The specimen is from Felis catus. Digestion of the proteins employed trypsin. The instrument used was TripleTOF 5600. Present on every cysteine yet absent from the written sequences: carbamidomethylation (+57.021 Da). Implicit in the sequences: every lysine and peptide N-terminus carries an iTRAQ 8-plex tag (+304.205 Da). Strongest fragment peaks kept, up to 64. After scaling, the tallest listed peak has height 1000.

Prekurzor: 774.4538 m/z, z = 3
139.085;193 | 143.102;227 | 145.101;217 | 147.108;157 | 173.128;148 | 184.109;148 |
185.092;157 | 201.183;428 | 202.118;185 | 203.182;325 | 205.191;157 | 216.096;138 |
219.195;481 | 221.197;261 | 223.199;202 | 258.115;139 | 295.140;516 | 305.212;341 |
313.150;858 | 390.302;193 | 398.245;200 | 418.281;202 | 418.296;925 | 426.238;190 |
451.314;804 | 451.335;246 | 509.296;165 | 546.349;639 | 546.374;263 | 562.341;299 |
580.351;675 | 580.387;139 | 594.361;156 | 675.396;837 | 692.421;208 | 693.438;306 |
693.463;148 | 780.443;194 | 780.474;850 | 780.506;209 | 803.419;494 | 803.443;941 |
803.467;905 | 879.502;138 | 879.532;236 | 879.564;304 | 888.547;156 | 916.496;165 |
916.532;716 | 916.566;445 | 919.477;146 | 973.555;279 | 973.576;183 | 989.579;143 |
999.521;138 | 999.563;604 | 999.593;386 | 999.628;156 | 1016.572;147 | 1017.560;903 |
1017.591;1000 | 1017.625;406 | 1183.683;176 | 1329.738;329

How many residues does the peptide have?
15 residues in total.

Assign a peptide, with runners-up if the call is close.
  IQEQLTPSQIVSLEK, secure, 99%

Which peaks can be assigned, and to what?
{"185.092": "int PS", "216.096": "int SQ", "295.140": "int PSQ-H2O", "305.212": "tag ion", "313.150": "int PSQ", "390.302": "a1", "418.296": "b1", "451.314": "y1", "546.349": "b2", "562.341": "y2-H2O", "580.351": "y2", "675.396": "b3", "693.438": "y3", "780.474": "y4", "803.467": "b4", "879.502": "y13-H2O^2+", "879.532": "y5", "916.532": "b5", "999.563": "b6-H2O", "1017.591": "b6", "1183.683": "b8-H2O", "1329.738": "b9"}

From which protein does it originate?
Transcription factor A, mitochondrial (TFAM, A0ABI7ZCS7), residues 158 to 172.